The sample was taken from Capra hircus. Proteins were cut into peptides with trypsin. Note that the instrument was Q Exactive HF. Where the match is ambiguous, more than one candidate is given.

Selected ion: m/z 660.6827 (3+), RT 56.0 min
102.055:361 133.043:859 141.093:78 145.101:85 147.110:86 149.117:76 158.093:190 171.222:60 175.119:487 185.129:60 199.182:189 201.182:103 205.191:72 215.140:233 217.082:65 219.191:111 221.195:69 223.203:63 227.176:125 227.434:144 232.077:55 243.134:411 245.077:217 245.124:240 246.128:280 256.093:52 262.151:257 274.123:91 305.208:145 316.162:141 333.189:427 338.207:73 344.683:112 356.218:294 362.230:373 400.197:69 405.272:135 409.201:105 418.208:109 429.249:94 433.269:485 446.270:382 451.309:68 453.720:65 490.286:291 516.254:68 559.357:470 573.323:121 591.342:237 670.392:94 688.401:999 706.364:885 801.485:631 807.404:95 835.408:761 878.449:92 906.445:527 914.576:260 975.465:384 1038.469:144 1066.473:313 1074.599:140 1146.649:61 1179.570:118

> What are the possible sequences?
[iTRAQ8plex]-GAGTDEAC[Carbamidomethyl]LIEILASR, secure, 99%

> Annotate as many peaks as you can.
175.119	y1+
262.151	y2+
333.189	y3+
446.270	y4+
559.357	y5+
688.401	y6+
801.485	y7+
914.576	y8+
1074.599	y9+
573.323	y10++
362.230	b1+
433.269	b2+
490.286	b3+
591.342	b4+
706.364	b5+
835.408	b6+
906.445	b7+
1066.473	b8+
1179.570	b9+
158.093	y1-NH3+
245.124	y2-NH3+
316.162	y3-NH3+
429.249	y4-NH3+
670.392	y6-H2O+
405.272	a2+
878.449	a7+
185.129	int. LA
199.182	int. LI-CO
215.140	int. IE-CO
217.082	int. TD
227.176	int. LI
232.077	int. AC[Carbamidomethyl]
243.134	int. IE
245.077	int. DE
246.128	int. C[Carbamidomethyl]L-CO
274.123	int. C[Carbamidomethyl]L
338.207	int. LIE-H2O
356.218	int. LIE
102.055	immonium E
133.043	immonium C(cam)

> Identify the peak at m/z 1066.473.
m/z 1066.473 corresponds to b8+, i.e. the first 8 residues (GAGTDEAC), charge 1+.

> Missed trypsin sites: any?
No missed cleavages.